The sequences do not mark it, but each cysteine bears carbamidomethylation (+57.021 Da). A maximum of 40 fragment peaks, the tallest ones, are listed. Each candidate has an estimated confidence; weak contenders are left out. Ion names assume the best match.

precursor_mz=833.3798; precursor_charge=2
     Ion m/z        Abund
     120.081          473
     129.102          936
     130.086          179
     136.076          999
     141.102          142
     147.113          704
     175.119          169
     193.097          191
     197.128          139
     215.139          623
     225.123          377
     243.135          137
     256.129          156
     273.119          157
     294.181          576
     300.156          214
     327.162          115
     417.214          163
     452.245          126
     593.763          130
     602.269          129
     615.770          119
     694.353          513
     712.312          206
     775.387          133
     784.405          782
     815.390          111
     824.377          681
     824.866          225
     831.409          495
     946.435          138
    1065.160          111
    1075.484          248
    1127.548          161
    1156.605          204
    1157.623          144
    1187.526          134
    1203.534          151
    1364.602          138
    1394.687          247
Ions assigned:
- 136.076: Y immonium
- 129.102: y(1)-H2O
- 147.113: y(1)
- 824.377: precursor-H2O²⁺
- 215.139: a(2)
- 294.181: y(2)
- 694.353: y(8)
- 831.409: y(9)
- 120.081: F immonium
- 225.123: b(2)-H2O
- 1075.484: y(11)
- 824.866: precursor-NH3²⁺
- 300.156: b(3)
- 712.312: y(14)²⁺
- 130.086: y(1)-NH3
- 1203.534: y(12)
- 946.435: y(10)
- 243.135: b(2)
- 593.763: y(12)-NH3²⁺
- 602.269: y(12)²⁺
- 452.245: y(4)
Rank 1: ELGYQEDHGGGAGTFK
Estimated confidence: 99%
Modifications: none | Formula: C72H104N20O26 | Intensity explained: 70% | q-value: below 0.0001 | From protein: Uncharacterized protein (PHATRDRAFT_45609, B7FY95) | Residues: 79-94 | Species: Phaeodactylum tricornutum | Precursor neutral mass: 1664.745 Da | Order not fixed by the main ion series: E1-L2, G9-A12, G13-T14

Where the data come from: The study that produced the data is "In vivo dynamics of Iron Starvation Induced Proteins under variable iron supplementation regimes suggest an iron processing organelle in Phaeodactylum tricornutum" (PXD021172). Sample from Phaeodactylum tricornutum. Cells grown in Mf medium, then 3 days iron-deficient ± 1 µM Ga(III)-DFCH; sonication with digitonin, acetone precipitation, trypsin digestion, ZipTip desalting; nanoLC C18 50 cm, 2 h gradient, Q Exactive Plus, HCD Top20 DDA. Recorded for this sample: material: cells. The digest was prepared with trypsin. The mass spectrometer used for acquisition was Q Exactive Plus.